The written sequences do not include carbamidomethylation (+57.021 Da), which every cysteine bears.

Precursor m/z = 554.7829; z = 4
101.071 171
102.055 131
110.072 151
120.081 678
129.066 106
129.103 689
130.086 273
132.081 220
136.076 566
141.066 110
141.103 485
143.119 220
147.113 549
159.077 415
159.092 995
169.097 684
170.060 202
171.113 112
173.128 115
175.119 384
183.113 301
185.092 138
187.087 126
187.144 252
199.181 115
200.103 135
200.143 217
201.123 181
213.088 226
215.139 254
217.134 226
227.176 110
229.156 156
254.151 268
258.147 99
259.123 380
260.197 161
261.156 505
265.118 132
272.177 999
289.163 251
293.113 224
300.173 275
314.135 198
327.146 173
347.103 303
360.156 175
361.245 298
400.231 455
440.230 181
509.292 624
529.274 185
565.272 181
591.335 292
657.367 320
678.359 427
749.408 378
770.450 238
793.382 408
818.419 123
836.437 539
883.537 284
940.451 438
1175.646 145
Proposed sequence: ACDALGADPAVYELLKEPQR (prob. 90%)
Mods: only the fixed ones
Chemical formula: C96H154N26O32S
Calculated mass: 2215.0943 Da
Backbone bonds with an ion: 8 of 19
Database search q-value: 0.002
Residues the ladder does not order: A1-D3, A4-V11, Y12-E13, P18-Q19
Annotation: y1 175.119, y3 400.231, y4 529.274, y5 657.367, y6 770.450, y7 883.537, y9 1175.646, b3 347.103, immonium Q 101.071, immonium E 102.055, immonium Y 136.076

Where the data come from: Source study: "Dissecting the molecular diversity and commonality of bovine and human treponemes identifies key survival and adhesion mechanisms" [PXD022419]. Digested with trypsin. The instrument in this experiment was Q Exactive.